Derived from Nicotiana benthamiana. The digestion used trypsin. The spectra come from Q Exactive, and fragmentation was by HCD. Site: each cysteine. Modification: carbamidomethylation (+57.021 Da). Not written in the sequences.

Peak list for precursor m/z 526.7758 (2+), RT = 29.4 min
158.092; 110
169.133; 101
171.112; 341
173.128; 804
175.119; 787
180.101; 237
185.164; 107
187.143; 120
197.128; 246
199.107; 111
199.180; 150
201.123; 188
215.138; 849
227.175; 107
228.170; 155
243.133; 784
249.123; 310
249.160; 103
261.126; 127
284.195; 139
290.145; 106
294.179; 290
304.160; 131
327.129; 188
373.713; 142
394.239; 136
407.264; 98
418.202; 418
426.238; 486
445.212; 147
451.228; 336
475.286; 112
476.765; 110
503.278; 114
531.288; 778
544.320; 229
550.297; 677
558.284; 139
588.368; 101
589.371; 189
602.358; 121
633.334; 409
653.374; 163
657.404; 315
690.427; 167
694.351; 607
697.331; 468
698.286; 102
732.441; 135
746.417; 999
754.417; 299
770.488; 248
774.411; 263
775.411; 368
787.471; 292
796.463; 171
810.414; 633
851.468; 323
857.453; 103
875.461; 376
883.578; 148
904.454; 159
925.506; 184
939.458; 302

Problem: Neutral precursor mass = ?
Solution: Using (m/z − 1.00728) × 2, the mass is 1051.537 Da.

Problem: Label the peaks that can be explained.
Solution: {"175.119": "y1+ +R", "304.160": "y2+ +E", "451.228": "y3+ +F", "550.297": "y4+ +V", "697.331": "y5+ +M(ox)", "810.414": "y6+ +L", "939.458": "y7+ +E", "243.133": "b2+ +LE", "158.092": "y1-NH3+", "633.334": "y5-CH4SO+", "746.417": "y6-CH4SO+", "875.461": "y7-CH4SO+", "215.138": "a2+"}

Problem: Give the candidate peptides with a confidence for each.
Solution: LELM(ox)VFER
Certainty: almost certain

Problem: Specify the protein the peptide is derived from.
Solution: Probable clathrin assembly protein At4g32285 isoform X1 (LOC104240865, A0A1U7Y5J6, Nicotiana sylvestris), residues 150 to 157; the same sequence is also encoded elsewhere (other genes: 2).

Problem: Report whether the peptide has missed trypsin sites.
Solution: There are none.

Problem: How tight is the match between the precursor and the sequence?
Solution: m/z calculated: 526.7759. Resulting error: -0.2 ppm.